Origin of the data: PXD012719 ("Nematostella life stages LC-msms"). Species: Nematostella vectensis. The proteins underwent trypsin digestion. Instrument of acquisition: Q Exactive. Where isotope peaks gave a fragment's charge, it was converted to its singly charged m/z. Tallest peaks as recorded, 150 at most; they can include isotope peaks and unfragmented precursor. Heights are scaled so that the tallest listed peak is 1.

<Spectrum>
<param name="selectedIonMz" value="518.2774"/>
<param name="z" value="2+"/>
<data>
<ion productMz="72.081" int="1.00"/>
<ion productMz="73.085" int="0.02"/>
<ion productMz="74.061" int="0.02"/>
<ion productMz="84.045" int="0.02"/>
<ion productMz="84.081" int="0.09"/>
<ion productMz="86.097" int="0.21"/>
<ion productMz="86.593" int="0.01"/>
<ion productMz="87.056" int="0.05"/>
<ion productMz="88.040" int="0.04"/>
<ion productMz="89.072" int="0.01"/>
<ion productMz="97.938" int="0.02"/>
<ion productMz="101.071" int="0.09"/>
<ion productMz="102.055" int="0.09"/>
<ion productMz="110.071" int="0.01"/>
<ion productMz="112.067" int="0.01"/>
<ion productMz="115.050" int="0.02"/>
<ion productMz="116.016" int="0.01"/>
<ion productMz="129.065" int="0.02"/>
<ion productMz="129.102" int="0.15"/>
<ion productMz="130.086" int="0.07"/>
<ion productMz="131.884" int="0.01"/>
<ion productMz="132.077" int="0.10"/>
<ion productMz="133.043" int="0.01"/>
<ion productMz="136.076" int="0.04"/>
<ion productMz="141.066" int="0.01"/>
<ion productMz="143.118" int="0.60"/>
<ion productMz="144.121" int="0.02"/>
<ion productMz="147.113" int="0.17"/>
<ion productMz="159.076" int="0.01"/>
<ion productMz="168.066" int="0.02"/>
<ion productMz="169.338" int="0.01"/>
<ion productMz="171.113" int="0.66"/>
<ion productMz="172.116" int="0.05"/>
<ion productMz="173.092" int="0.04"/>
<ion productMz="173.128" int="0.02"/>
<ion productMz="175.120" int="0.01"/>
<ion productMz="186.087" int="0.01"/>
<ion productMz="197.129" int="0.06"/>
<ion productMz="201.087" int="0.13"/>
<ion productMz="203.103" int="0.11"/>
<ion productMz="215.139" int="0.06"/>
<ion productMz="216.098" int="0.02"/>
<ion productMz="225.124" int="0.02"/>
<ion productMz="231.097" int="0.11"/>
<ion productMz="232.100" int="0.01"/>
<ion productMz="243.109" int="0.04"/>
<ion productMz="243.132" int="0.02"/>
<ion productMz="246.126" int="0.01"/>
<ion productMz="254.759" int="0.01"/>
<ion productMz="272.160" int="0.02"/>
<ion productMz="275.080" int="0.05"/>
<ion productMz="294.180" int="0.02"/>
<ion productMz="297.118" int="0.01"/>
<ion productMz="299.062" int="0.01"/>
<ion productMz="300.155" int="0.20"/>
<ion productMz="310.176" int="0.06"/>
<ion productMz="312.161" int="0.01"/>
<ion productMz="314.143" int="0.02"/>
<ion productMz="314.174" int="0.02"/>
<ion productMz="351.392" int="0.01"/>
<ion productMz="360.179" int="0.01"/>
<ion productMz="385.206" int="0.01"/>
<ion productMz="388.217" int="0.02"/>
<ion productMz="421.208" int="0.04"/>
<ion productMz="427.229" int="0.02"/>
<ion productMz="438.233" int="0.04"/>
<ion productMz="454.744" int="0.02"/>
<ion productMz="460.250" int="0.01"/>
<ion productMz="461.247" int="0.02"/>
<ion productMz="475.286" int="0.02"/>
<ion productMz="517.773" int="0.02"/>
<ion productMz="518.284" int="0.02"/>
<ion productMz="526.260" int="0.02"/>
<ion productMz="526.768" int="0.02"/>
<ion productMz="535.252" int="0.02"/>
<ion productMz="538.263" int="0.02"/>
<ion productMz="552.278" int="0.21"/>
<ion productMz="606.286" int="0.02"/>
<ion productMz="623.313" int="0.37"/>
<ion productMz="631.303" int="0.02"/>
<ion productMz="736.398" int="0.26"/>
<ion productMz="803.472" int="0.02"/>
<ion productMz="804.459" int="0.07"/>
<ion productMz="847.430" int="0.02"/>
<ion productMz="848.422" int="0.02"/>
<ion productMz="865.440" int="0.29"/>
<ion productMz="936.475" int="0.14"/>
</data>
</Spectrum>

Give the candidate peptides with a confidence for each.
- VAELANQYK (confidence 0.99)

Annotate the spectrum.
72.081 [imm. V], 171.113 [b2], 143.118 [a2], 623.313 [y5], 865.440 [y7], 736.398 [y6], 86.097 [imm. L/I], 552.278 [y4], 300.155 [b3], 147.113 [y1], 129.102 [y1-H2O], 936.475 [y8], 201.087 [int(AE)], 102.055 [imm. E], 84.081 [imm. K-NH3], 101.071 [imm. Q], 130.086 [y1-NH3], 310.176 [y2], 215.139 [int(EL-CO)], 172.116 [b2 isotope], 87.056 [imm. N], 173.092 [int(AE-CO)], 421.208 [y3-NH3], 438.233 [y3], 243.109 [int(NQ)], 136.076 [imm. Y], 84.045 [imm. E-H2O], 73.085 [imm. V isotope], 535.252 [y4-NH3], 606.286 [y5-NH3], 847.430 [y7-H2O], 427.229 [int(LANQ)], 144.121 [a2 isotope], 243.132 [int(EL)], 848.422 [y7-NH3], 225.124 [int(EL-H2O)], 272.160 [a3], 314.143 [int(ANQ)], 385.206 [int(AELA)], 312.161 [y5++], 186.087 [int(AN)]